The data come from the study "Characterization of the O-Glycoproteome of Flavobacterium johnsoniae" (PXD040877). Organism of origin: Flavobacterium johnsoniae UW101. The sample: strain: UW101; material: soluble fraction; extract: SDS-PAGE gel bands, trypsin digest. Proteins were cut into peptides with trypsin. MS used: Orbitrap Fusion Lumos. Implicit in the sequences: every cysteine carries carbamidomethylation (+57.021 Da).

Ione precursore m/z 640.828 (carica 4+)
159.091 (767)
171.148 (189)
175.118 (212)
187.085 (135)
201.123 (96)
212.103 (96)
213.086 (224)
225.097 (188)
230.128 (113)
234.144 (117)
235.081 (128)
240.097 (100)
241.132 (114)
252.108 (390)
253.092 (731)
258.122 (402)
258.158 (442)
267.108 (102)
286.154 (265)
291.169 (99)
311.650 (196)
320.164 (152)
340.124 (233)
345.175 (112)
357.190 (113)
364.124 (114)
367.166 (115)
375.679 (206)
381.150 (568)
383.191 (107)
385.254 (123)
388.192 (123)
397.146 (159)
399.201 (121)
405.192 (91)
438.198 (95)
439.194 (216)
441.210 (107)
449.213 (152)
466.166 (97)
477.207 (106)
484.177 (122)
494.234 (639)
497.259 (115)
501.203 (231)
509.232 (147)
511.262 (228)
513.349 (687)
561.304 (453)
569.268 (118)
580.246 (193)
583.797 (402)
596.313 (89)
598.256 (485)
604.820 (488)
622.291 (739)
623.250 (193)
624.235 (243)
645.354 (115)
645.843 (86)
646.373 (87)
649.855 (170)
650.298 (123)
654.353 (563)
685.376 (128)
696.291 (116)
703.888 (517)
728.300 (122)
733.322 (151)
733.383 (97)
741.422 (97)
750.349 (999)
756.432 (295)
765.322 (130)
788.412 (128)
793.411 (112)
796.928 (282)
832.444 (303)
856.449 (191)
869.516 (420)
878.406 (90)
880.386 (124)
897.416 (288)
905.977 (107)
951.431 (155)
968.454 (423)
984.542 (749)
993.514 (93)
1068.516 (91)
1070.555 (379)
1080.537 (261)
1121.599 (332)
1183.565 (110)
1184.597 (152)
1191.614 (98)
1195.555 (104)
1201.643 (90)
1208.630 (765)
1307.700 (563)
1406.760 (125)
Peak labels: {"y4": 513.349, "y6": 756.432, "y7": 869.516, "y8": 984.542, "y9": 1121.599, "y9^2+": 561.304, "y10": 1208.630, "y10^2+": 604.820, "y11": 1307.700, "y11^2+": 654.353, "y12": 1406.760, "y12^2+": 703.888, "y13^2+": 796.928, "y14^2+": 832.444, "y15^2+": 905.977, "b2": 252.108, "b3": 381.150, "b4": 494.234, "b5": 622.291, "b5^2+": 311.650, "b6": 750.349, "b6^2+": 375.679, "b7": 897.416, "b7^2+": 449.213, "b8": 968.454, "y10-17": 1191.614, "y10-17^2+": 596.313, "y11-18^2+": 645.354, "y11-17^2+": 645.843, "y13-17^2+": 788.412, "b2-17": 235.081, "b3-17": 364.124, "b4-17": 477.207, "b6-17": 733.322, "b6-17^2+": 367.166, "b7-17": 880.386, "b8-17": 951.431, "int(SH)": 225.097, "int(AW-28)": 230.128, "int(HD)": 253.092, "int(AW)": 258.122, "int(WV-28)": 258.158, "int(HE)": 267.108, "int(WV)": 286.154, "int(SHD)": 340.124, "int(AWV)": 357.190, "int(FAW)": 405.192, "int(VSHD)": 439.194, "imm W": 159.091}
Plausible peptides: {"NHELQQFAWVVSHDLNEPIRK": "almost certain"}
Modifications: none | Theoretical neutral mass: 2559.2983 Da | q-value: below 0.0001 | From protein: histidine kinase (Fjoh_3355, A5FEK5) | Taxon: Flavobacterium johnsoniae | Order taken from the database: N1-H2, N16-E17, P18-K21